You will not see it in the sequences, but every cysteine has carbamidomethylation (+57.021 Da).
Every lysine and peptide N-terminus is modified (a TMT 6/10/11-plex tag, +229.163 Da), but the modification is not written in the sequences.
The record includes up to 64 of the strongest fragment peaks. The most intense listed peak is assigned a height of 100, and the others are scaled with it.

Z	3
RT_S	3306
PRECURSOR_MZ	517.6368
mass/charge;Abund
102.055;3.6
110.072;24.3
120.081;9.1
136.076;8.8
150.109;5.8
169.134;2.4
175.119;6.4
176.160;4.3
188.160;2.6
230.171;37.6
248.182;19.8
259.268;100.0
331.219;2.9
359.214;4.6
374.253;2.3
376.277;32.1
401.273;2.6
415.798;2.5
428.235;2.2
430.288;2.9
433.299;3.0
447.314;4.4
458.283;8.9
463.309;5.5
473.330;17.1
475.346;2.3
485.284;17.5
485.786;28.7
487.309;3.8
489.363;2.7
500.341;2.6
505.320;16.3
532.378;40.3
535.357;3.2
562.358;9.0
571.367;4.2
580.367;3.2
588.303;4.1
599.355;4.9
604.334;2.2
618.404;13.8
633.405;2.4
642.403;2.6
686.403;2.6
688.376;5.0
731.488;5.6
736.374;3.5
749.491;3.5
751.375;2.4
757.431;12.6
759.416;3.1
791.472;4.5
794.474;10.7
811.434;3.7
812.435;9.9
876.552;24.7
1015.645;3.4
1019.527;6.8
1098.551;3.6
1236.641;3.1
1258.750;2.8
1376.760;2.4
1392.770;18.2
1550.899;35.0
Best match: EVIADFDKR
Reliability: high
Other possibilities: none in contention
Mods: only the fixed ones | Theoretical neutral mass: 1549.8870 Da | Matched intensity: 29%
Peak labels: 175.119 [y1 +R]; 532.378 [y2 +K]; 794.474 [y4 +FD]; 359.214 [b1 +E]; 458.283 [b2 +V]; 571.367 [b3 +I]; 642.403 [b4 +A]; 757.431 [b5 +D]; 1019.527 [b7 +FD]; 331.219 [a1]; 430.288 [a2]; 1550.899 [prec]; 102.055 [E immonium]; 120.081 [F immonium]; 230.171 [whole tag]

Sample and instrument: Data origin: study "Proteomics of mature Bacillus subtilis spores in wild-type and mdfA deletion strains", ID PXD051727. The sample under study is from Bacillus subtilis PY79. Digestion was done with trypsin. MS/MS acquired on Orbitrap Fusion.